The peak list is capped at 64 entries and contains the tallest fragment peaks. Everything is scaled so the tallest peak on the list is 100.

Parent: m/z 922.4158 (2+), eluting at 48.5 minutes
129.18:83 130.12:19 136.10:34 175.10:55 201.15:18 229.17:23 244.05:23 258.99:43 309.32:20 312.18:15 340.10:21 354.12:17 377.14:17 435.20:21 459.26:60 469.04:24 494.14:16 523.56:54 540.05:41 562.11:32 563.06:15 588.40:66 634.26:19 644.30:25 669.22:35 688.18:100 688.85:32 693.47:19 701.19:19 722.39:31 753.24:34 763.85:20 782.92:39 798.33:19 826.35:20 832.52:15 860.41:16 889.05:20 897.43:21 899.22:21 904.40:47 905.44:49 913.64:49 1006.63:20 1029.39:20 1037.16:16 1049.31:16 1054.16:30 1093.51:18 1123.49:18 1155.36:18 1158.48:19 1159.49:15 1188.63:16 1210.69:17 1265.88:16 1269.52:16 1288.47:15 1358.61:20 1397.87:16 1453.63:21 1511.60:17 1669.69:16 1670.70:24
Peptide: (-17.03)-QVEEAEEEAQRANAMR
Probability: 0.99
Calculated monoisotopic mass: 1842.8166 Da
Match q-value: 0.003
Measured neutral mass: 1842.817 Da
Residues whose order the peaks leave open: Q1-E3, A9-R11, A12-N13, A14-M15
Ions assigned: 175.10 y1+, 340.10 b3+, 377.14 y3+, 459.26 y8++, 469.04 b4+, 523.56 y9++, 540.05 b5+, 562.11 y5+, 563.06 y5+ iso1, 588.40 y10++, 669.22 b6+, 688.18 y12++, 701.19 y6-NH3+, 753.24 y13++, 798.33 b7+, 899.22 a8+, 913.64 precursor-H2O++, 1029.39 y9-NH3+, 1158.48 y10-NH3+, 1159.49 y10-NH3+ iso1, 1669.69 b15+

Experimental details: Sample species: Xenopus laevis. The sample: material: egg extract; extract: biotinylated H3.3 N-terminal tail peptide pull-down, streptavidin beads. Cleavage enzyme: trypsin. Instrument = Orbitrap Fusion; fragmentation = HCD. MS2 resolution: low (0.5 m/z tolerance).